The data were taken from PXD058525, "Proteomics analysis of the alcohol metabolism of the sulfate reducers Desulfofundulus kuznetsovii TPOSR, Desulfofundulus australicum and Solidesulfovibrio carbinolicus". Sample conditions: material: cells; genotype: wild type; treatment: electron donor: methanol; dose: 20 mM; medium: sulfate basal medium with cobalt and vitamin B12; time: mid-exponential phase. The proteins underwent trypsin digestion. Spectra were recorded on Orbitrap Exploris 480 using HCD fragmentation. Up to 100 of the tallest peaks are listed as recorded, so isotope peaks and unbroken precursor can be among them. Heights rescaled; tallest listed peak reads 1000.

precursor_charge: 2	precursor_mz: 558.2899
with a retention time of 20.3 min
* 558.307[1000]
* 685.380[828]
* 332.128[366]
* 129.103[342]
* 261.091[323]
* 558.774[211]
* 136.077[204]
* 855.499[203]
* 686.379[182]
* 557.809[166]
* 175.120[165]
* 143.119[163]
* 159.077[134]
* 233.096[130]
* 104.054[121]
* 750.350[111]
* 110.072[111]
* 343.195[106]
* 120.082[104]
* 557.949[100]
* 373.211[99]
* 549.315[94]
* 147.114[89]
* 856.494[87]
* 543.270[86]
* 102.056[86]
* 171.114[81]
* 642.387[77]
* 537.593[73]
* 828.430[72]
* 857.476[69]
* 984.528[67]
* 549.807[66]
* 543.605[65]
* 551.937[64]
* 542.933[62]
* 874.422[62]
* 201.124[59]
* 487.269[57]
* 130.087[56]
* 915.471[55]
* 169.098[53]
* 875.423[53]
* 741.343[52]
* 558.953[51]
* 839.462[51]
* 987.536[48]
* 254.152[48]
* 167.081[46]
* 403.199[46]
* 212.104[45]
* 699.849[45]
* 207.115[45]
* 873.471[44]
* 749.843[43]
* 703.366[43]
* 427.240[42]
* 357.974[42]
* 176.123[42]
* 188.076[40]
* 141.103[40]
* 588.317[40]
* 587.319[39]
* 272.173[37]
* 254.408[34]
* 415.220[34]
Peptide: MEAVPYHLR
Conf.: 99%
Lower-ranked matches: none close
PTMs: none; Elemental formula: C50H78N14O13S; Calculated monoisotopic mass: 1114.5593 Da; Precursor error: +5.3 ppm; Backbone bonds with an ion: 5 of 8; Protein match: Glycosyltransferase RgtA/B/C/D-like domain-containing protein (C3Y92_10555, A0A4P6HNL8); Location: 488-496; Residues the ladder does not order: P5-L8
Ion assignments: 685.380 [y(5)] | 332.128 [b(3)] | 261.091 [b(2)] | 136.077 [imm(Y)] | 686.379 [y(5) M+1] | 175.120 [y(1)] | 143.119 [int(AV-CO)] | 233.096 [a(2)] | 104.054 [imm(M)] | 110.072 [imm(H)] | 343.195 [y(5)++] | 102.056 [imm(E)] | 171.114 [int(AV)] | 984.528 [y(8)] | 176.123 [y(1) M+1]